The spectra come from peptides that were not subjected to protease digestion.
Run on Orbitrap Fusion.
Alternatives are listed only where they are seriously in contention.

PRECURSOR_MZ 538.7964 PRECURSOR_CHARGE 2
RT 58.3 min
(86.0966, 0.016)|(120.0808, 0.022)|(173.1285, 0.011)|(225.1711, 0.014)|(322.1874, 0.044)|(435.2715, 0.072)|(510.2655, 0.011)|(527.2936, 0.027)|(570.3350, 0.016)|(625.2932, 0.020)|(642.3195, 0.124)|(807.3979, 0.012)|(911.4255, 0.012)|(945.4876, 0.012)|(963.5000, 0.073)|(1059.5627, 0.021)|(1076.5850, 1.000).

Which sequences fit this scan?
RLAADDFRL (prob. 99%)

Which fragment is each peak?
prec (1076.5850), b6 (642.3195), y3 (435.2715), b5 (527.2936), Imm-F (120.0808), b6-NH3 (625.2932), Imm-L/I (86.0966), y7 (807.3979), b8 (945.4876), b5-NH3 (510.2655)

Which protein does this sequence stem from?
Keratin, type I cytoskeletal 24 (KRT24, Q2M2I5), residues 224 to 232; it is shared, with other genes numbering 4.

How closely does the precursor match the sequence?
Theoretical m/z 538.7960; mass error +0.7 ppm.

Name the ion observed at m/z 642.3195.
The peak at m/z 642.3195 belongs to b6, i.e. the first 6 residues (RLAADD), charge 1+.